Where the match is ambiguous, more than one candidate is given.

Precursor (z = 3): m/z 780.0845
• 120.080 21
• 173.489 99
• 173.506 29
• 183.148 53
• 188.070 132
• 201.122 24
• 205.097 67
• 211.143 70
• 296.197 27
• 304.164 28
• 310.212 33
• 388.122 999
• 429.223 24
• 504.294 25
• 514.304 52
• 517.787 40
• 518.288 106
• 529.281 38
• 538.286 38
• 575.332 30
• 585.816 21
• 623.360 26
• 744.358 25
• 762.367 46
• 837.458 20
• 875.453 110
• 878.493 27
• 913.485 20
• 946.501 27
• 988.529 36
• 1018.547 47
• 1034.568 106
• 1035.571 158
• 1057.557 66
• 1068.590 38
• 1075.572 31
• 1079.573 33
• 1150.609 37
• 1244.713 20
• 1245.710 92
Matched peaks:
- y1 +W, 205.097
- y2 +V, 304.164
- y4 +PL, 514.304
- y8, 878.493
- y10 +SN, 1079.573
- y11 +A, 1150.609
- b7, 762.367
- b8 +I, 875.453
- b9 +I, 988.529
- b10 +S, 1075.572
- b10++, 538.286
- b2-H2O++, 120.080
- b7-H2O, 744.358
- b8-H2O++, 429.223
- b10-H2O, 1057.557
- b10-H2O++, 529.281
- b11-H2O++, 585.816
- internal PLV, 310.212
Putative peptide: KQDTTSTIISIASNVAGHPLVW
How sure: 90%
Mods: none; Elemental formula: C104H168N28O33; Share of listed intensity explained: 25%; Bonds covered: 10 of 21; Protein match: Aminopeptidase N (Anpep, P97449); Protein positions: 855-876; Peptide ends: one end was not made by the enzyme; Stretches of unproven order: K1-T7, S13-N14, V15-H18, P19-L20

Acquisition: Sample origin: Mus musculus. The digest was prepared with trypsin. Acquired on Orbitrap Fusion Lumos with HCD.